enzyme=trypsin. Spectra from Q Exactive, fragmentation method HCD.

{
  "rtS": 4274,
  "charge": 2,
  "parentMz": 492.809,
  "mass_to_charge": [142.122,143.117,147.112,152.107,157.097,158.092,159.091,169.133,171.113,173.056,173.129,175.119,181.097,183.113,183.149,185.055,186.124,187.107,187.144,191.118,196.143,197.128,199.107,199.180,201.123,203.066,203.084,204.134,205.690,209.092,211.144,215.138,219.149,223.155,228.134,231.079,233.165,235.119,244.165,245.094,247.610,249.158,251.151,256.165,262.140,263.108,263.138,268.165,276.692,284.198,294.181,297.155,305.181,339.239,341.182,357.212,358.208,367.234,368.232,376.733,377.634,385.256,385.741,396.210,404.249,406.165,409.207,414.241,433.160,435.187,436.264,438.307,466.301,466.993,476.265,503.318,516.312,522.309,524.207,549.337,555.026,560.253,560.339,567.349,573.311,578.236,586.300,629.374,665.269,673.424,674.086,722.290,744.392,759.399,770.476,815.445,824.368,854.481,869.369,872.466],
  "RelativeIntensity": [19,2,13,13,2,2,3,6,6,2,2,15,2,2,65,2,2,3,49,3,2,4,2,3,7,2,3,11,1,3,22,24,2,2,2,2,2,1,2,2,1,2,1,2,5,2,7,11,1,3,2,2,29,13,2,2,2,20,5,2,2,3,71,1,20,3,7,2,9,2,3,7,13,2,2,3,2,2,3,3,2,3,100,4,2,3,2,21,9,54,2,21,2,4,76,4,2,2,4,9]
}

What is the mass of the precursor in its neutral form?
Taking the proton mass 1.00728 off the m/z and then multiplying by 2 gives 983.603 Da.

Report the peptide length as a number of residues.
It has 10 residues.

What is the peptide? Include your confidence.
{"LTPLGVVTGK": "secure, 99%"}

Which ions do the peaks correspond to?
147.11  y_1
204.13  y_2
305.18  y_3
404.25  y_4
503.32  y_5
560.34  y_6
673.42  y_7
770.48  y_8
385.74  y_8++
436.26  y_9++
215.14  b_2
186.12  y_2-H2O
187.11  y_2-NH3
376.73  y_8-H2O++
197.13  b_2-H2O
294.18  b_3-H2O
187.14  a_2
284.20  a_3
143.12  int(LG-CO)
157.10  int(GV)
171.11  int(LG)
173.13  int(VT-CO)
181.10  int(TP-H2O)
183.11  int(VT-H2O)
183.15  int(PL-CO)
199.11  int(TP)
201.12  int(VT)
211.14  int(PL)
256.17  int(GVV)
268.17  int(PLG)
357.21  int(GVVT)
367.23  int(PLGV)
466.30  int(PLGVV)
567.35  int(PLGVVT)

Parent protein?
Interactor of little elongation complex ELL subunit 1 (Ice1, A0A8I6AEG0), residues 426 to 435.

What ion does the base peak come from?
Assignment for m/z 560.339: y_6, i.e. the last 6 residues (GVVTGK), charge 1+.

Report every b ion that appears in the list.
b2.

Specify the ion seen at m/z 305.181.
The annotation at m/z 305.181 is y_3, which stands for the last 3 residues (TGK), charge 1+.